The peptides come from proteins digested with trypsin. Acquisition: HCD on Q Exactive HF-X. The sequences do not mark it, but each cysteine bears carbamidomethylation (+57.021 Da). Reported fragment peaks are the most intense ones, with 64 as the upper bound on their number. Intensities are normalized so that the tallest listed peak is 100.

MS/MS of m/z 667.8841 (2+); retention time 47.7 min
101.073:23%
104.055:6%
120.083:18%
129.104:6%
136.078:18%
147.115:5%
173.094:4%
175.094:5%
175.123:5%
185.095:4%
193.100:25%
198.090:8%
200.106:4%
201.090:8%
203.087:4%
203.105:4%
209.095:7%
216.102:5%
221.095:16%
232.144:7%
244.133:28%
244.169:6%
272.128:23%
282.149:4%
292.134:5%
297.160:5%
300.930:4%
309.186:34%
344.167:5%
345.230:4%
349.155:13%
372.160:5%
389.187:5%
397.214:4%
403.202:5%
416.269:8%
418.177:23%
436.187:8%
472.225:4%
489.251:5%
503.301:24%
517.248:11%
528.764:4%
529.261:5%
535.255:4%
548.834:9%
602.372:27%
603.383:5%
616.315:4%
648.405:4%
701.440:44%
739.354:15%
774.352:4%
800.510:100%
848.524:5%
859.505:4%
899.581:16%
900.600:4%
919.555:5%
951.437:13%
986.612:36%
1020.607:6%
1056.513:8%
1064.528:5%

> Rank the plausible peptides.
GYQSVVVVSAIGR
Certainty: 0.99
Lower-ranked matches: n/a

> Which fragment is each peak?
101.073 imm Q, 136.078 imm Y, 175.123 y1, 193.100 a2, 198.090 internal QS-H2O, 203.087 b2-H2O, 216.102 internal QS, 221.095 b2, 232.144 y2, 292.134 internal YQ, 345.230 y3, 349.155 b3, 416.269 y4, 418.177 b4-H2O, 436.187 b4, 503.301 y5, 517.248 b5-H2O, 535.255 b5, 548.834 y11-H2O 2+, 602.372 y6, 616.315 b6-H2O, 701.440 y7, 800.510 y8, 899.581 y9, 986.612 y10